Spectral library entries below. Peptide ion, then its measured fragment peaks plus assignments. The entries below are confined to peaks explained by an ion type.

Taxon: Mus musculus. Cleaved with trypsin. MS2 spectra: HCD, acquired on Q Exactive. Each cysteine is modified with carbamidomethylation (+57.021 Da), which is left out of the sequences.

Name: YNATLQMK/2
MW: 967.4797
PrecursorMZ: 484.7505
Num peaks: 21
84.046 7 immonium Q-NH3
84.082 23 immonium K-NH3
86.097 45 immonium L/I
87.057 3 immonium N
101.071 11 immonium Q
104.053 5 immonium M
129.103 21 y1-H2O
130.087 5 y1-NH3
136.076 100 immonium Y
147.113 13 y1
242.151 3 LQ internal
250.118 2 a2
261.087 3 b2-NH3
278.114 11 b2
278.154 9 y2
388.198 2 y3-H2O
389.187 3 y3-NH3
519.295 3 y4
620.347 5 y5
691.376 11 y6
805.423 5 y7
Chance of being right: 0.99

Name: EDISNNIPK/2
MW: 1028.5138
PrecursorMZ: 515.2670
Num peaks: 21
84.045 11 immonium E-H2O
84.082 11 immonium K-NH3
86.097 100 immonium L/I
87.056 4 immonium N
88.040 4 immonium D
102.056 14 a1
129.103 14 y1-H2O
130.087 4 y1-NH3
147.113 11 y1
217.083 8 a2
226.155 8 y2-H2O
227.066 10 b2-H2O
244.166 62 y2
245.077 15 b2
316.126 11 SNN internal
357.252 5 y3
427.184 2 b4-H2O
429.211 8 ISNN internal
585.335 6 y5
672.369 26 y6
785.449 6 y7
Chance of being right: 0.99